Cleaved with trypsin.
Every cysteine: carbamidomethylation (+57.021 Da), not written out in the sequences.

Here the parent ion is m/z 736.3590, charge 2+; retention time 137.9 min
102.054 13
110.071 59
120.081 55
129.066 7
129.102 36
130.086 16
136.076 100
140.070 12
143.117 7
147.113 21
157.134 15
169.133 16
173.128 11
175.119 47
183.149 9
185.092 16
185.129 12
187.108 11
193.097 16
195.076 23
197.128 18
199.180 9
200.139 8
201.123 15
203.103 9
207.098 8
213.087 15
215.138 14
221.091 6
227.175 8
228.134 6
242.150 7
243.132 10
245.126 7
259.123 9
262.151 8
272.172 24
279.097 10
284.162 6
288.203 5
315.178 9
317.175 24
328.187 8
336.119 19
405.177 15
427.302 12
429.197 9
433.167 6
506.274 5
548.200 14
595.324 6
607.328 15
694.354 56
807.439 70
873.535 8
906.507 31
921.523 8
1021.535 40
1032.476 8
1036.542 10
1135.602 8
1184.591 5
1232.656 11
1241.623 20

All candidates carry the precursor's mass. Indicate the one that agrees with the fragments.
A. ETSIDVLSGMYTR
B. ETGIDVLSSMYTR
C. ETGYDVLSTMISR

Answer: C

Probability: 99%
Peak annotations: 102.054 [a1]; 136.076 [imm. Y]; 173.128 [internal LS-CO]; 175.119 [y1]; 193.097 [internal GY-CO]; 201.123 [internal LS]; 203.103 [a2]; 213.087 [b2-H2O]; 221.091 [internal GY]; 245.126 [y2-NH3]; 262.151 [y2]; 279.097 [internal YD]; 328.187 [internal DVL]; 336.119 [internal GYD]; 433.167 [b4-H2O]; 506.274 [y4]; 548.200 [b5-H2O]; 607.328 [y5]; 694.354 [y6]; 807.439 [y7]; 906.507 [y8]; 1021.535 [y9]; 1184.591 [y10]; 1241.623 [y11]